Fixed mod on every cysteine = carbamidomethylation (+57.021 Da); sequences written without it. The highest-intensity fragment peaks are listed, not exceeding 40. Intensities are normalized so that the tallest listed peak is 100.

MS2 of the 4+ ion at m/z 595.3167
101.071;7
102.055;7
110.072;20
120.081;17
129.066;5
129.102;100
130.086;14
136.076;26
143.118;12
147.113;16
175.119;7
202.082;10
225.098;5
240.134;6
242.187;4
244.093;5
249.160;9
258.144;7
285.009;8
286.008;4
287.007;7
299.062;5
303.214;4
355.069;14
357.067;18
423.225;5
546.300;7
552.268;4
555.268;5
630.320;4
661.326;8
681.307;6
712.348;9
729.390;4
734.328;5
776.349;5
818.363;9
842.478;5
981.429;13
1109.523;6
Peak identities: y1 +K at 147.113, y3 +FE at 423.225, y4 +E at 552.268, y5 +E at 681.307, y6 +H at 818.363, y7 +Y at 981.429, y8 +K at 1109.523, y8++ at 555.268, y11++ +SNI at 712.348, b2 +IK at 242.187, b7 at 842.478, y1-H2O at 129.102, y1-NH3 at 130.086, y2-H2O at 258.144, immonium Q at 101.071, immonium E at 102.055, immonium H at 110.072, immonium F at 120.081, immonium Y at 136.076
Plausible peptides:
1. IKKTQDQISNIKYHEEFEK: firm
Formula: C106H168N28O34
Error: +4.2 ppm
Backbone bonds with an ion: 10 of 18
Protein: LIM and SH3 domain protein 1 (LASP1, Q14847)
Neutral mass: 2377.238 Da

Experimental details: The material is from Homo sapiens. Sample details: material: primary fibroblasts; treatment: untreated control; extract: cytoplasmic fraction; method: LC-MS/MS data-dependent, Q Exactive, label-free. The digesting enzyme was trypsin. Acquired with HCD fragmentation.